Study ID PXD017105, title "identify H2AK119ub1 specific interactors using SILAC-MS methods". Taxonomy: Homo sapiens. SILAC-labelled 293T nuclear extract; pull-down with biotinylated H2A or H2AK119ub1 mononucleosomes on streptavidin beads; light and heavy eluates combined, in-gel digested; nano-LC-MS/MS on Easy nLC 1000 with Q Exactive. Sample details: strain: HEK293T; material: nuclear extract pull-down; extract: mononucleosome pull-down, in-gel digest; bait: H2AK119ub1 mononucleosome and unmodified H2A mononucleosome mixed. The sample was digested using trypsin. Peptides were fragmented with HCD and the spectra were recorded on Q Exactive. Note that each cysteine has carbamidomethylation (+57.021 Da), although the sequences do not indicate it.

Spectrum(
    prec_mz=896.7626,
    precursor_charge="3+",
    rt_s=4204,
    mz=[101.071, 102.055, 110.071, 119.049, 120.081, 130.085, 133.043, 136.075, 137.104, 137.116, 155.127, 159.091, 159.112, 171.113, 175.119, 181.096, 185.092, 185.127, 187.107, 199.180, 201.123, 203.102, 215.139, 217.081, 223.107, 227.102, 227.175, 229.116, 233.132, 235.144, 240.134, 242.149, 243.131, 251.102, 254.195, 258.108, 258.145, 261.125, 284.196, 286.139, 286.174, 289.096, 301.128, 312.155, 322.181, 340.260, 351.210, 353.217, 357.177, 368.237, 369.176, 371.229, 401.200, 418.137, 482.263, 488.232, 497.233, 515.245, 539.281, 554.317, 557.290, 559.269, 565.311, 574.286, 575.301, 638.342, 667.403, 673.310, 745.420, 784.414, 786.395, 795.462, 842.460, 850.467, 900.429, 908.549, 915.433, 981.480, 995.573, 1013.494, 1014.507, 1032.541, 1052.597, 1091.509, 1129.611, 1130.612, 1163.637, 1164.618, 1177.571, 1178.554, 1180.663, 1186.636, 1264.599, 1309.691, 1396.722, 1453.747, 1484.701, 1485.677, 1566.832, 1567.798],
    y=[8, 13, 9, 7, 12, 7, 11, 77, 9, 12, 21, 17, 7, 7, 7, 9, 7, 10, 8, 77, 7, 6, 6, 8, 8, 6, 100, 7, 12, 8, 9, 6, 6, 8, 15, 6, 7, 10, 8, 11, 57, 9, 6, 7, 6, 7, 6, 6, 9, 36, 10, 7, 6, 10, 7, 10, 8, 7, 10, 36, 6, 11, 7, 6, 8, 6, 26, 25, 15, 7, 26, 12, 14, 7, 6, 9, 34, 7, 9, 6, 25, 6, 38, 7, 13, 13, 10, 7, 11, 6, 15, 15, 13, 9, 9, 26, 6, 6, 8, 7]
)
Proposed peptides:
* TTTASLVCQELGYSYVELNASDTR[+10.0083], firm
Modifications: a heavy SILAC label on R24
Molecular formula: C107[13C]6H180N26[15N]4O43S
Monoisotopic mass: 2687.2624 Da
Backbone bonds with an ion: 14 of 23
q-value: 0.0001
Peaks accounted for: 185.127 -> y1, 286.174 -> y2, 401.200 -> y3, 488.232 -> y4, 559.269 -> y5, 673.310 -> y6, 786.395 -> y7, 915.433 -> y8, 1014.507 -> y9, 1177.571 -> y10, 1264.599 -> y11, 203.102 -> b2, 575.301 -> b6, 1091.509 -> b10, 185.092 -> b2-H2O, 286.139 -> b3-H2O, 357.177 -> b4-H2O, 557.290 -> b6-H2O, 371.229 -> ASLV internal, 418.137 -> CQE internal, 101.071 -> Q immonium, 102.055 -> E immonium, 133.043 -> C(cam) immonium, 136.075 -> Y immonium